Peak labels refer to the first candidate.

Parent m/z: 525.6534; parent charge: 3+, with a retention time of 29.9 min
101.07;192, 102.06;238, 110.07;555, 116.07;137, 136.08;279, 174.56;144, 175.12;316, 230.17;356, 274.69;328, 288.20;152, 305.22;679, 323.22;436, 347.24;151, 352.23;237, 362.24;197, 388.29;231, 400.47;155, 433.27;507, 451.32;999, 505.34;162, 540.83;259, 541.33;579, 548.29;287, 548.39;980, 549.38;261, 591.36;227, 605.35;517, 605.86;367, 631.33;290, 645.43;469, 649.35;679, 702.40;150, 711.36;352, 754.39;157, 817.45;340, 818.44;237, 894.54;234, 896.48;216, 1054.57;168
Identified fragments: 451.32: y1 | 274.69: y2^2 | 645.43: y3 | 323.22: y3^2 | 433.27: b1 | 649.35: b3 | 817.45: b5 | 631.33: b3-H2O | 101.07: imm. Q | 305.22: cleaved tag
Candidates, best first: {"[TMTpro]-QDTPALPPK[TMTpro]": "almost certain"}
Modifications: a TMTpro tag on the N-terminus and a TMTpro tag on K9 | Elemental formula: C59[13C]14H121N13[15N]4O20 | Intensity explained: 37% | Backbone bonds with an ion: 6 of 8 | Protein: Epidermal growth factor receptor substrate 15-like 1 (Eps15l1, Q60902) | Position in protein: 772-780 | Measured neutral mass: 1573.938 Da | Stretches of unproven order: D2-T3, P4-A5

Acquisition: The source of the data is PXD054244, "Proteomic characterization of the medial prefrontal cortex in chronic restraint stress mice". Organism: Mus musculus. The sample: material: medial prefrontal cortex. The digesting enzyme was trypsin. Acquisition was done on Orbitrap Fusion Lumos.